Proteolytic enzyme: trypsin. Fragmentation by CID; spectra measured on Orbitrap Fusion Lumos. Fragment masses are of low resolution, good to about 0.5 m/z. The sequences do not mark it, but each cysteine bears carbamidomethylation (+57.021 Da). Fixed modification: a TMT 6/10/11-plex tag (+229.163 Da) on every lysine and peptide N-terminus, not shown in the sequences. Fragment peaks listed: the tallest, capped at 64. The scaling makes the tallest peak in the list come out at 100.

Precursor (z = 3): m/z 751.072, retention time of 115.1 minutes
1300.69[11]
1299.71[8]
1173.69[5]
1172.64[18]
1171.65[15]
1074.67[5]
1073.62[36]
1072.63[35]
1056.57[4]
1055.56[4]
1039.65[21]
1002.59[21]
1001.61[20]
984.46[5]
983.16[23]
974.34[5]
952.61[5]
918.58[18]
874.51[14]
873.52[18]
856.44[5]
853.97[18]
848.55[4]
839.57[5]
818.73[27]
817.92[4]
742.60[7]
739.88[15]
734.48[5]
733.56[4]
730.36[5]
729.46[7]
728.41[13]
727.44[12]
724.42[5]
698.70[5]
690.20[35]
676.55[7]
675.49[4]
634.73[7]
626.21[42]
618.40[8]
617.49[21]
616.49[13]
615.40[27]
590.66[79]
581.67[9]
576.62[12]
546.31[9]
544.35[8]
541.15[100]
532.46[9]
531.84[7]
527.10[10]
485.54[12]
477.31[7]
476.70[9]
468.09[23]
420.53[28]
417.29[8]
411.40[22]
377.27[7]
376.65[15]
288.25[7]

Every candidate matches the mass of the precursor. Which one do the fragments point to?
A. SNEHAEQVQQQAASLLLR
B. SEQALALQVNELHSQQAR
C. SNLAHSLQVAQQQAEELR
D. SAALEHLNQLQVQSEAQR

C fits best.

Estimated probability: 99%
Fragment ions: 288.25 -> y2 | 417.29 -> y3 | 546.31 -> y4 | 617.49 -> y5 | 873.52 -> y7 | 1001.61 -> y8 | 1072.63 -> y9 | 1171.65 -> y10 | 1299.71 -> y11 | 544.35 -> b3 | 615.40 -> b4 | 376.65 -> b5²⁺ | 839.57 -> b6 | 420.53 -> b6²⁺ | 952.61 -> b7 | 476.70 -> b7²⁺ | 541.15 -> b8²⁺ | 590.66 -> b9²⁺ | 626.21 -> b10²⁺ | 690.20 -> b11²⁺ | 727.44 -> y6-H2O | 728.41 -> y6-NH3 | 856.44 -> y7-NH3 | 984.46 -> y8-NH3 | 1055.56 -> y9-NH3 | 734.48 -> b5-H2O | 616.49 -> b4 isotope | 618.40 -> y5 isotope | 729.46 -> y6-NH3 isotope